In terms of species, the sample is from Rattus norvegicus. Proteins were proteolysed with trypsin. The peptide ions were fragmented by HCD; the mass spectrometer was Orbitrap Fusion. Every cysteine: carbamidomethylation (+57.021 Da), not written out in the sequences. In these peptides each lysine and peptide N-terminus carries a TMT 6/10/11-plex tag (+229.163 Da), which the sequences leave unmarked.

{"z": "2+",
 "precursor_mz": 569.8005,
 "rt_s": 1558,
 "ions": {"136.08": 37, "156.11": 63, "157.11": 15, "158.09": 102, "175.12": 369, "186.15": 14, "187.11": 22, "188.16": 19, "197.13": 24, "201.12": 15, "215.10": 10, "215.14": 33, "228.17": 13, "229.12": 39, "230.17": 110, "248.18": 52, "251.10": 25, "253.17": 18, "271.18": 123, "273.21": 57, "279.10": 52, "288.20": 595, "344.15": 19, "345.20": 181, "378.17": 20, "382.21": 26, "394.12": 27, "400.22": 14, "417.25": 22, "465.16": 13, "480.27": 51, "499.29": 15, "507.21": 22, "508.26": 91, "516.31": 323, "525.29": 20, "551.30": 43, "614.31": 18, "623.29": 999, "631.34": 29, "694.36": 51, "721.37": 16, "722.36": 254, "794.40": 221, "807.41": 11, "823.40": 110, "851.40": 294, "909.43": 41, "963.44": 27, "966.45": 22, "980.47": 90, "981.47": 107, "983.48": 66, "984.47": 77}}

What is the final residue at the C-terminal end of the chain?
Arginine [R].

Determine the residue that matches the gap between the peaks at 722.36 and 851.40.
Gap of 129.04 observed, consistent with residue mass 129.04 for glutamate (E).

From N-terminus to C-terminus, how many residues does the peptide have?
It has 7 residues.

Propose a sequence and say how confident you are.
DYDVEIR
Conf.: 99%

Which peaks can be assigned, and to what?
immonium Y 136.08, y1-H2O 157.11, y1-NH3 158.09, y1 175.12, DV-CO internal 187.11, VE-CO internal 201.12, DV internal 215.10, VE internal 229.12, cleaved tag 230.17, YD-CO internal 251.10, y2-NH3 271.18, YD internal 279.10, y2 288.20, DVE internal 344.15, b1 345.20, YDV internal 378.17, y3-NH3 400.22, y3 417.25, a2 480.27, y4-NH3 499.29, YDVE internal 507.21, b2 508.26, y4 516.31, y5-NH3 614.31, b3 623.29, y5 631.34, a4 694.36, b4 722.36, y6 794.40, a5 823.40, b5 851.40

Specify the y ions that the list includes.
y1, y2, y3, y4, y5 and y6.

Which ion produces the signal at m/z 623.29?
The peak at m/z 623.29 is assigned to b3, which represents the first 3 residues (DYD), charge 1+.

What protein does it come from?
Bis(5'-nucleosyl)-tetraphosphatase [asymmetrical] (Nudt2, Q6PEC0), residues 100 to 106.

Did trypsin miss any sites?
Zero.